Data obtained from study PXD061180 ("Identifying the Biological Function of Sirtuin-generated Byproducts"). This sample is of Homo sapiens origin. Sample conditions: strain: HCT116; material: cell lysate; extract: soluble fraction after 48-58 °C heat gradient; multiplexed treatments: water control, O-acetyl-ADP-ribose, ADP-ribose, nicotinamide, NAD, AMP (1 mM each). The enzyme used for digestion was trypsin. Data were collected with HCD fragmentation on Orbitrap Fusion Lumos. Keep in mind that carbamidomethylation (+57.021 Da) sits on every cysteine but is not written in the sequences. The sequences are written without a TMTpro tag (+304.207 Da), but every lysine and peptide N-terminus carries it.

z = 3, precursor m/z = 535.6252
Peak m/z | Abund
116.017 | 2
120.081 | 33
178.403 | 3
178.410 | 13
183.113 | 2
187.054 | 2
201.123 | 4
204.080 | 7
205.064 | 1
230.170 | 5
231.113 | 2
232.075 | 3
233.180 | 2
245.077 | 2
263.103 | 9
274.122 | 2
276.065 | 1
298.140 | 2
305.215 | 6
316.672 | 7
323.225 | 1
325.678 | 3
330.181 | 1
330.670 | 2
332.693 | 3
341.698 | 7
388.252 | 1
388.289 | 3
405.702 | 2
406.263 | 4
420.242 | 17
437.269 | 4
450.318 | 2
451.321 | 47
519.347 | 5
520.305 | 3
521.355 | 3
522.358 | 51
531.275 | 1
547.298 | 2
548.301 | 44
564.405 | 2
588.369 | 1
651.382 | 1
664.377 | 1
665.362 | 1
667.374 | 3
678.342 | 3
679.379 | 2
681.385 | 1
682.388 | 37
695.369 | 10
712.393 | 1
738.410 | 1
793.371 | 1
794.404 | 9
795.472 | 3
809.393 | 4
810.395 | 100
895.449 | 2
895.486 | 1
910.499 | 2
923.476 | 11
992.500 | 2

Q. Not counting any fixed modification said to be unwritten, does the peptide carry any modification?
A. None.

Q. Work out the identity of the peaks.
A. 451.32 y1 +K | 522.36 y2 +A | 682.39 y3 +C | 341.70 y3++ | 795.47 y4 +I | 910.50 y5 +D | 420.24 b1 +D | 548.30 b2 +Q | 695.37 b3 +F | 810.40 b4 +D | 923.48 b5 +I | 664.38 y3-H2O | 665.36 y3-NH3 | 531.28 b2-NH3 | 678.34 b3-NH3 | 793.37 b4-NH3 | 520.31 a2 | 667.37 a3 | 895.49 a5 | 204.08 internal CA-CO | 232.08 internal CA | 263.10 internal FD | 274.12 internal IC | 120.08 immonium F | 305.22 intact tag

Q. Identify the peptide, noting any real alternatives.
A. DQFDICAK
Posterior probability: 99%

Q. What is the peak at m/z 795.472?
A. m/z 795.472 represents y4, namely the last 4 residues (ICAK), charge 1+.

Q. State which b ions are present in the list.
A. b1, b2, b3, b4 and b5.

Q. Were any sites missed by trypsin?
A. None.

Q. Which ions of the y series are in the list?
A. y1, y2, y3, y4 and y5.